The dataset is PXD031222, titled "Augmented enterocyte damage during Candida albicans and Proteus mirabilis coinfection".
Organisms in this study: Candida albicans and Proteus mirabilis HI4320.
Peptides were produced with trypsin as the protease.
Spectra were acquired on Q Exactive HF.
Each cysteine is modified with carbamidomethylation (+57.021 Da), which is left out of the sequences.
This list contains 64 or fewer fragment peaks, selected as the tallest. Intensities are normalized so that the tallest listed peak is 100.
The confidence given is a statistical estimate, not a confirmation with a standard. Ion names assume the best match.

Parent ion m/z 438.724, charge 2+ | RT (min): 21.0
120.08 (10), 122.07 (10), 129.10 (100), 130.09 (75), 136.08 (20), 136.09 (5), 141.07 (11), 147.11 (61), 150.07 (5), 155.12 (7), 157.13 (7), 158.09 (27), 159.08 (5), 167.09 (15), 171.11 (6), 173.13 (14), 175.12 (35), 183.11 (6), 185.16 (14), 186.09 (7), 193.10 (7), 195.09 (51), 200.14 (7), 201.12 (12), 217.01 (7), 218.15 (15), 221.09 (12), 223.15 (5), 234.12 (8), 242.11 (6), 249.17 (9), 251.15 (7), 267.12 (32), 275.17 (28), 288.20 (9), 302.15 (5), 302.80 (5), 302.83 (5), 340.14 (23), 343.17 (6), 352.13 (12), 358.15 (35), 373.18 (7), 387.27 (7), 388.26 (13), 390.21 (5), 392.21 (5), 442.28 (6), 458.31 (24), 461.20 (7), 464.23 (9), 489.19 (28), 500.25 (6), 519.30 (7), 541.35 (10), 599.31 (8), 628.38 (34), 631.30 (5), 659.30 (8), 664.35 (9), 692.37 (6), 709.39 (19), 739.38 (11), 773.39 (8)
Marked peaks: 129.10 y1-H2O; 130.09 y1-NH3; 147.11 y1; 195.09 b2; 358.15 b3; 275.17 y3; 489.19 b4; 340.14 b3-H2O; 136.08 imm Y; 167.09 a2; 218.15 y2; 388.26 y4; 201.12 y2-NH3; 221.09 GY internal; 352.13 GYM internal; 739.38 y7; 659.30 b6; 200.14 y2-H2O; 193.10 GY-CO internal; 461.20 a4; 519.30 y5; 171.11 LG internal; 302.15 MLG internal; 631.30 a6
Match: HGYMLGAK (confident, 99%)
Monoisotopic mass: 875.4324 Da | Backbone bonds with an ion: 7 of 7 | Measured neutral mass: 875.433 Da